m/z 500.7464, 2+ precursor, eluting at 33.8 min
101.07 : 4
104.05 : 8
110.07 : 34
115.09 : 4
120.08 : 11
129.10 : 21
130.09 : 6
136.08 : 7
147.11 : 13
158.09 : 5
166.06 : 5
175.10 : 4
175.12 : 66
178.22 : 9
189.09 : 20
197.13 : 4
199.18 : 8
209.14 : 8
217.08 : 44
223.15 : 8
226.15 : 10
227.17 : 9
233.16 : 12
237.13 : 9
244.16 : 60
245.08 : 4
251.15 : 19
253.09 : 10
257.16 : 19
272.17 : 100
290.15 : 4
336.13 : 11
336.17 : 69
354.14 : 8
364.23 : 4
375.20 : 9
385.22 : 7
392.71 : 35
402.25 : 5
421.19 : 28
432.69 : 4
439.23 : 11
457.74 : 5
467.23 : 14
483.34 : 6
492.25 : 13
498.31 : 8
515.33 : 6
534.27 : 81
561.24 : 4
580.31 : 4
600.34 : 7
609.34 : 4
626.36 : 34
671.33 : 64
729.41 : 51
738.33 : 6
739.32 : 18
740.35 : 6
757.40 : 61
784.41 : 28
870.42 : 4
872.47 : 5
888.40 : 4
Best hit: SELHLMDR
Certainty: 0.99
PTMs: none | Formula: C41H69N13O14S | Calculated mass: 999.4808 Da | Precursor mass error: -2.5 ppm | Matched intensity: 47% | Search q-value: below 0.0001 | Protein's organism: Homo sapiens | Precursor neutral mass: 999.478 Da | Residues whose order the peaks leave open: S1-E2
Explained peaks: immonium M (104.05), immonium H (110.07), y1-NH3 (158.09), y1 (175.12), a2 (189.09), b2 (217.08), LH-CO internal (223.15), LH internal (251.15), y2 (290.15), y5++ (336.17), LHL internal (364.23), y6++ (392.71), y3 (421.19), a4 (439.23), b4 (467.23), y4 (534.27), b5 (580.31), y5 (671.33), y6 (784.41)

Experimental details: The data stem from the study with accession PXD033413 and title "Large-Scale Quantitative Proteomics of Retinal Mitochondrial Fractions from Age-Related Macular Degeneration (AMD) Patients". Organism of origin: Homo sapiens. The sample: material: retinal pigment epithelium, organelle-enriched fraction; clinical group: early AMD (Minnesota Grading System stage 2). Protein cleavage by trypsin. Acquisition instrument: Orbitrap Fusion Lumos.